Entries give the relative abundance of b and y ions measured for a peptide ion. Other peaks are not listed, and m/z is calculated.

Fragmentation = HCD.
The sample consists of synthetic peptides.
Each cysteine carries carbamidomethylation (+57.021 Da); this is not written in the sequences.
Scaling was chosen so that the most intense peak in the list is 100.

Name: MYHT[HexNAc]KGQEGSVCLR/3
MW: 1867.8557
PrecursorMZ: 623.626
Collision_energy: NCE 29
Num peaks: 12
175.12 20 y1
295.11 10 b2
346.18 43 y6(2+)
432.17 66 b3
448.23 7 y3
547.30 7 y4
691.36 48 y6
787.88 11 y12(2+)
820.40 27 y7
948.46 7 y8
1005.48 100 y9
1133.57 46 y10

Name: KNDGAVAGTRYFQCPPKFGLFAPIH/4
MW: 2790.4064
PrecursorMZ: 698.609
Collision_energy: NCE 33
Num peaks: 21
156.08 100 y1
243.15 2 b2
269.16 4 y2
358.17 3 b3
366.21 18 y3
437.25 5 y4
486.23 2 b5
584.32 2 y5
585.30 2 b6
612.35 3 y11(2+)
640.82 2 b12(2+)
704.85 5 b13(2+)
713.36 2 b8
754.42 3 y7
756.40 2 y13(2+)
784.87 7 b14(2+)
833.39 1 b15(2+)
888.44 1 y24(3+)
901.49 3 y8
1104.55 1 b20(2+)
1213.61 1 b22(2+)

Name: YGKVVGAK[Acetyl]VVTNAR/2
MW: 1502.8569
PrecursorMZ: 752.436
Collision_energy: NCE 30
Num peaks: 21
175.12 4 y1
246.16 2 y2
349.19 23 b3
360.20 3 y3
448.26 54 b4
461.25 8 y4
547.32 26 b5
560.32 10 y5
604.35 4 b6
642.39 14 y12(2+)
659.38 11 y6
670.90 9 y13(2+)
675.38 4 b7
829.49 14 y7
845.49 5 b8
900.53 15 y8
944.56 4 b9
957.55 100 y9
1043.62 3 b10
1056.62 84 y10
1155.68 36 y11

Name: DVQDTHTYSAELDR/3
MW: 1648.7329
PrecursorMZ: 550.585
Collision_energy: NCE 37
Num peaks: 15
175.12 62 y1
215.10 21 b2
290.15 8 y2
403.23 31 y3
532.27 21 y4
546.26 13 y9(2+)
596.78 5 y10(2+)
603.31 26 y5
654.30 5 y11(2+)
690.34 72 y6
718.33 5 y12(2+)
853.41 77 y7
954.45 100 y8
1091.51 13 y9
1192.56 8 y10

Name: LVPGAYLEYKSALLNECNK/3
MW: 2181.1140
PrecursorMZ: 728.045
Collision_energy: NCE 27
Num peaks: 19
213.16 25 b2
261.16 5 y2
389.18 8 y6(2+)
421.19 5 y3
550.23 3 y4
588.81 3 y10(2+)
664.27 15 y5
670.34 10 y11(2+)
734.86 8 y12(2+)
777.36 12 y6
791.40 10 y13(2+)
872.93 10 y14(2+)
890.44 8 y7
908.45 8 y15(2+)
936.96 20 y16(2+)
961.48 5 y8
985.49 100 y17(2+)
1048.51 10 y9
1339.67 3 y11

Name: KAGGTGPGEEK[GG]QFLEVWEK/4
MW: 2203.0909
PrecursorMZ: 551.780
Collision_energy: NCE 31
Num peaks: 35
147.11 16 y1
200.14 3 b2
257.16 2 b3
276.16 18 y2
281.16 2 y4(2+)
313.67 2 b8(2+)
314.18 5 b4
376.19 3 b11(3+)
378.19 5 b9(2+)
402.22 5 y6(2+)
415.23 13 b5
442.71 4 b10(2+)
462.23 44 y3
472.25 59 b6
475.75 2 y7(2+)
561.30 42 y4
563.78 18 b11(2+)
569.30 3 b7
578.29 4 y13(3+)
597.30 2 y14(3+)
626.33 17 b8
627.81 44 b12(2+)
660.85 4 y9(2+)
690.35 100 y5
701.34 41 b13(2+)
725.37 3 y10(2+)
755.37 17 b9
757.88 5 b14(2+)
803.43 40 y6
818.40 9 y12(2+)
822.40 3 b15(2+)
866.93 7 y13(2+)
884.41 15 b10
950.50 22 y7
1078.56 6 y8

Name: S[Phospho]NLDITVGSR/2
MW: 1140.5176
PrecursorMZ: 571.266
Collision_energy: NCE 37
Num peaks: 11
175.12 19 y1
262.15 4 y2
282.05 9 b2
319.17 28 y3
418.24 26 y4
510.16 1 b4
519.29 84 y5
632.37 58 y6
747.40 100 y7
860.48 15 y8
974.53 2 y9

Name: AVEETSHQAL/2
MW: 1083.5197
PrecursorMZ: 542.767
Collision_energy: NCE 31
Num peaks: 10
132.10 25 y1
171.11 88 b2
203.14 9 y2
300.16 16 b3
468.26 32 y4
555.29 22 y5
656.34 38 y6
785.38 44 y7
882.40 9 b8
914.42 100 y8